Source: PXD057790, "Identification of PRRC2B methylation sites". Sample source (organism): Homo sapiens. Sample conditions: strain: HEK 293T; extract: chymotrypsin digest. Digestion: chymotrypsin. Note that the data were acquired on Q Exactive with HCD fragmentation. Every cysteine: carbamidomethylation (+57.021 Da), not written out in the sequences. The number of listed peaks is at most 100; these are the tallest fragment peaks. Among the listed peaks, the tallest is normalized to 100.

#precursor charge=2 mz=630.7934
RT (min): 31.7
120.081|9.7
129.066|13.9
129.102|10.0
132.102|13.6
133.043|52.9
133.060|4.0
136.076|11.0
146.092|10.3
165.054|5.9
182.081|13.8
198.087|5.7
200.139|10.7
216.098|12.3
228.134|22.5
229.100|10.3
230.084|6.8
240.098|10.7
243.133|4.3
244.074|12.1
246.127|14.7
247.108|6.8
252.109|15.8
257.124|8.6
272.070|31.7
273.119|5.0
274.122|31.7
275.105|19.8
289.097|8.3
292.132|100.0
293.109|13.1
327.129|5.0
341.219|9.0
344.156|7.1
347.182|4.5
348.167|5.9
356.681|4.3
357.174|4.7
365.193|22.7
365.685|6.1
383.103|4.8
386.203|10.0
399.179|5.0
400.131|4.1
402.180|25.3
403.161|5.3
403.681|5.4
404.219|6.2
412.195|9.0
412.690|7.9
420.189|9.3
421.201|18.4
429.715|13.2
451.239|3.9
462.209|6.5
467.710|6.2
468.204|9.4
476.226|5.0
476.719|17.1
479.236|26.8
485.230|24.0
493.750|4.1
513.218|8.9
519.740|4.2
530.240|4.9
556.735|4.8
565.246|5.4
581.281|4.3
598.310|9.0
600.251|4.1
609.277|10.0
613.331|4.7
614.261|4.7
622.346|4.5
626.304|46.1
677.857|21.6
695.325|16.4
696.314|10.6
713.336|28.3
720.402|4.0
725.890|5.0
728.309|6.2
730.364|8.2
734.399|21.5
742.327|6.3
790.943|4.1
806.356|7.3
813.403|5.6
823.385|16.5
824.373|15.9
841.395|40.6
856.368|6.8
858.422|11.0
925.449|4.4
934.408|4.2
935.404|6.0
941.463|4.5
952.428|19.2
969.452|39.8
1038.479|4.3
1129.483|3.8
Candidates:
1) INHNFSQQCL, probability 0.99
Intensity explained: 64%
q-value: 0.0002
Protein match: Eukaryotic translation initiation factor 3 subunit D (EIF3D, O15371)
Species: Homo sapiens
Residues the ladder does not order: I1-N2
Peak annotations:
| m/z | ion |
|---|---|
| 120.081 | F immonium |
| 132.102 | y1 |
| 133.043 | C(cam) immonium |
| 198.087 | internal-SQ-H2O |
| 200.139 | a2 |
| 216.098 | internal-SQ |
| 228.134 | b2 |
| 252.109 | internal-NH |
| 257.124 | internal-QQ |
| 274.122 | y2-H2O |
| 289.097 | internal-QC |
| 292.132 | y2 |
| 344.156 | internal-SQQ |
| 347.182 | b3-H2O |
| 348.167 | b3-NH3 |
| 357.174 | b6^2+ |
| 365.193 | b3 |
| 399.179 | internal-HNF |
| 402.180 | y3-H2O |
| 403.161 | y3-NH3 |
| 412.195 | b7-H2O^2+ |
| 412.690 | b7-NH3^2+ |
| 420.189 | y3 |
| 421.201 | b7^2+ |
| 451.239 | a4 |
| 462.209 | b4-NH3 |
| 476.226 | b8-H2O^2+ |
| 476.719 | b8-NH3^2+ |
| 479.236 | b4 |
| 485.230 | b8^2+ |
| 513.218 | internal-NHNF |
| 530.240 | y4-H2O |
| 556.735 | b9-NH3^2+ |
| 565.246 | b9^2+ |
| 598.310 | a5 |
| 609.277 | b5-NH3 |
| 626.304 | b5 |
| 695.325 | b6-H2O |
| 696.314 | b6-NH3 |
| 713.336 | b6 |
| 813.403 | a7 |
| 823.385 | b7-H2O |
| 824.373 | b7-NH3 |
| 841.395 | b7 |
| 941.463 | a8 |
| 952.428 | b8-NH3 |
| 969.452 | b8 |
| 1129.483 | b9 |